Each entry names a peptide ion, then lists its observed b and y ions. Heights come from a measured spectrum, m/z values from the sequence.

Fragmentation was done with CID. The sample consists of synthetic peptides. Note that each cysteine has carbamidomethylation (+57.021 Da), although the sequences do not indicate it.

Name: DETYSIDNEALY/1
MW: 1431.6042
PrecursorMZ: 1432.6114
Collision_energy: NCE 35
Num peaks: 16
495.2449 1 y4
509.1878 1 b4
596.2198 1 b5
609.2878 2 y5
709.3039 4 b6
724.3148 4 y6
824.3309 3 b7
837.3989 3 y7
924.4309 8 y8
938.3738 5 b8
1067.4164 41 b9
1087.4943 7 y9
1138.4535 39 b10
1188.5419 8 y10
1251.5376 100 b11
1317.5845 1 y11

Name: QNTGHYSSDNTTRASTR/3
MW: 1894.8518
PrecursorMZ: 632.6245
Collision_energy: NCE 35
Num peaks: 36
175.1190 1 y1
243.1088 2 b2
276.1666 2 y2
344.1565 1 b3
346.1959 2 y6²⁺
351.1537 1 b6²⁺
363.1987 1 y3
434.2358 4 y4
438.1858 1 b8²⁺
453.7412 100 y8²⁺
511.2547 4 y9²⁺
538.2368 8 b5
554.7707 17 y10²⁺
590.3369 4 y5
598.2867 51 y11²⁺
603.2445 3 b11²⁺
653.7684 1 b12²⁺
679.8184 72 y12²⁺
691.3846 2 y6
701.3002 2 b6
731.8189 2 b13²⁺
748.3478 16 y13²⁺
767.3375 1 b14²⁺
776.8586 19 y14²⁺
788.3322 1 b7
792.4323 1 y7
827.3824 48 y15²⁺
861.3773 3 b16²⁺
875.3642 5 b8
884.4039 1 y16²⁺
906.4752 1 y8
990.3912 4 b9
1021.5021 1 y9
1108.5342 1 y10
1195.5662 1 y11
1358.6295 1 y12

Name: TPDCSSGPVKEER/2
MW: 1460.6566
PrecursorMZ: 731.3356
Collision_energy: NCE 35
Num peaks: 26
304.1616 15 y2
314.1347 2 b3
379.2138 1 y6²⁺
433.2041 10 y3
451.2405 1 y8²⁺
474.1653 2 b4
494.7565 3 y9²⁺
515.2371 1 b10²⁺
561.1973 14 b5
561.2991 14 y4
574.7719 80 y10²⁺
632.2853 100 y11²⁺
660.3675 5 y5
680.8117 22 y12²⁺
705.2509 3 b7
757.4203 10 y6
802.3036 1 b8
814.4418 20 y7
901.3720 22 b9
901.4738 22 y8
988.5058 18 y9
1029.4669 8 b10
1148.5365 12 y10
1158.5095 7 b11
1263.5634 6 y11
1287.5521 9 b12

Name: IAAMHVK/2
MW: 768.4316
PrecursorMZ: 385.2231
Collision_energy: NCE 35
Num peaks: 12
147.1128 4 y1
185.1284 64 b2
246.1812 1 y2
256.1656 2 b3
293.1625 8 y5²⁺
312.1703 3 b6²⁺
328.6811 100 y6²⁺
514.2806 1 y4
524.2650 25 b5
585.3177 86 y5
623.3334 5 b6
656.3549 35 y6

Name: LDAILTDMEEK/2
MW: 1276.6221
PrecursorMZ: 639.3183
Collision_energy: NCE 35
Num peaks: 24
229.1183 11 b2
276.1554 4 y2
300.1554 25 b3
326.1364 1 y5²⁺
376.6602 1 y6²⁺
405.1980 4 y3
413.2395 32 b4
433.2022 1 y7²⁺
489.7443 1 y8²⁺
525.2628 6 y9²⁺
526.3235 22 b5
536.2385 6 y4
582.7763 3 y10²⁺
627.3712 9 b6
651.2654 19 y5
742.3981 4 b7
752.3131 65 y6
865.3972 100 y7
873.4387 3 b8
978.4812 16 y8
1002.4812 5 b9
1049.5183 17 y9
1131.5238 6 b10
1164.5453 2 y10

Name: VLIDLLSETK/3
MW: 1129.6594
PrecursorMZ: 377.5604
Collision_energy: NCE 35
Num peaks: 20
147.1128 4 y1
189.1052 2 y3²⁺
213.1598 100 b2
232.6212 7 y4²⁺
248.1605 8 y2
289.1632 4 y5²⁺
326.2438 6 b3
345.7053 12 y6²⁺
377.2031 1 y3
403.2187 2 y7²⁺
441.2708 35 b4
459.7608 97 y8²⁺
464.2351 32 y4
516.3028 14 y9²⁺
554.3548 23 b5
577.3192 6 y5
667.4389 3 b6
690.4033 5 y6
754.4709 1 b7
805.4302 1 y7

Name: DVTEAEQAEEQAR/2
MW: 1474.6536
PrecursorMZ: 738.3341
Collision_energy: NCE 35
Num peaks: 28
215.1026 2 b2
246.1561 17 y2
316.1503 8 b3
352.1721 1 y6²⁺
374.2146 35 y3
416.2014 1 y7²⁺
445.1929 11 b4
480.7227 3 y8²⁺
503.2572 88 y4
516.2300 31 b5
516.2413 31 y9²⁺
580.7626 4 y10²⁺
631.2864 100 y11²⁺
632.2998 99 y5
645.2726 39 b6
680.8206 1 y12²⁺
703.3369 94 y6
773.3312 32 b7
831.3955 73 y7
844.3683 63 b8
960.4381 79 y8
973.4109 53 b9
1031.4752 57 y9
1102.4535 30 b10
1160.5178 16 y10
1230.5121 26 b11
1261.5656 8 y11
1301.5492 35 b12

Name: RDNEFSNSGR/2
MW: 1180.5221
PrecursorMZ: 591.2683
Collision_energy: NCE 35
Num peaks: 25
175.1190 13 y1
232.1404 8 y2
272.1353 54 b2
319.1725 20 y3
334.1616 1 y6²⁺
375.1643 3 b6²⁺
386.1783 16 b3
398.6828 2 y7²⁺
432.1858 3 b7²⁺
433.2154 11 y4
455.7043 6 y8²⁺
475.7018 11 b8²⁺
504.2125 7 b9²⁺
513.2178 31 y9²⁺
515.2208 89 b4
520.2474 33 y5
662.2892 58 b5
667.3158 100 y6
749.3213 30 b6
796.3584 25 y7
863.3642 39 b7
910.4013 96 y8
950.3962 27 b8
1007.4177 47 b9
1025.4282 57 y9

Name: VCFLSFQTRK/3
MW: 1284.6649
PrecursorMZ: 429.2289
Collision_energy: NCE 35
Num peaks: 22
147.1128 1 y1
152.1106 1 y2²⁺
260.1064 9 b2
266.6637 1 y4²⁺
303.2139 1 y2
340.1979 1 y5²⁺
383.7140 3 y6²⁺
404.2616 2 y3
407.1747 1 b3
440.2560 5 y7²⁺
513.7902 100 y8²⁺
520.2588 1 b4
532.3202 1 y4
570.2869 1 b9²⁺
593.8055 28 y9²⁺
607.2908 1 b5
679.3886 1 y5
754.3593 1 b6
766.4206 1 y6
879.5047 1 y7
882.4178 1 b7
1026.5731 1 y8